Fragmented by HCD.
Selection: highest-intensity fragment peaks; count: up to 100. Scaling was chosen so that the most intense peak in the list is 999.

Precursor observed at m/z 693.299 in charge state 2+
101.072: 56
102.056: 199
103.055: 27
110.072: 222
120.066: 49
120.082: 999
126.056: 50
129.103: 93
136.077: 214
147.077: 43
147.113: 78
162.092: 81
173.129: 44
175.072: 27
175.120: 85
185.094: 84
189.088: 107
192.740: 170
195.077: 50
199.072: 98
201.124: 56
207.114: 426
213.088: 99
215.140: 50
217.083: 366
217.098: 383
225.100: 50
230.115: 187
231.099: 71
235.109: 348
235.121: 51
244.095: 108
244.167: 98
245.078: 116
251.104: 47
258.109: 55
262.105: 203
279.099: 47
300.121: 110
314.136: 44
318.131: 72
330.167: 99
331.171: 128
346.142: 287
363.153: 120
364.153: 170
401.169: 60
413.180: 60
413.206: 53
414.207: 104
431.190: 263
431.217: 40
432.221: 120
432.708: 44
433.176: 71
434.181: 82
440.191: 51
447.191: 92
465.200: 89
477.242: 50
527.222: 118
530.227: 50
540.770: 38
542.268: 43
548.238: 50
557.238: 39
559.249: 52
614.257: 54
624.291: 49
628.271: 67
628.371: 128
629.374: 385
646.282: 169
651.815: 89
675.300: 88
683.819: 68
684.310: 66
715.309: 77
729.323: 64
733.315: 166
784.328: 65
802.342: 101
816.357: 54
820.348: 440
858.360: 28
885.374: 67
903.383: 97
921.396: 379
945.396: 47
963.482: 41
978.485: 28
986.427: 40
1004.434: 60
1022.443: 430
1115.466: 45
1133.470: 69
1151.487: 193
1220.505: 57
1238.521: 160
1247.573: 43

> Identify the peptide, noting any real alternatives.
FSQ[+0.9840]TTSSSQHSST 99%

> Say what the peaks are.
immonium Q	101.07
y1-H2O	102.06
immonium H	110.07
y1	120.07
immonium F	120.08
int. SS-CO	147.08
int. SS	175.07
y2-H2O	189.09
int. SQ[+0.9840]-H2O	199.07
a2	207.11
int. Q[+0.9840]T-H2O	213.09
int. SQ[+0.9840]	217.08
b2-H2O	217.10
int. HS	225.10
int. Q[+0.9840]T	231.10
b2	235.11
int. SSS-H2O	244.10
int. SSS	262.11
int. SQ[+0.9840]T-H2O	300.12
int. SQ[+0.9840]T	318.13
b3-H2O	346.14
int. TSSS	363.15
b3	364.15
y4-H2O	413.18
y4	431.19
int. SSQH	440.19
b4-H2O	447.19
b4	465.20
b5-H2O	548.24
y5	559.25
y6-H2O	628.27
y6	646.28
y7-H2O	715.31
y7	733.32
y8-H2O	802.34
y8	820.35
y9-H2O	903.38
y9	921.40
y10-H2O	1004.43
y10	1022.44
y11-H2O	1133.47
y11	1151.49
y12-H2O	1220.51
y12	1238.52

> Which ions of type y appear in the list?
y1, y4, y5, y6, y7, y8, y9, y10, y11 and y12.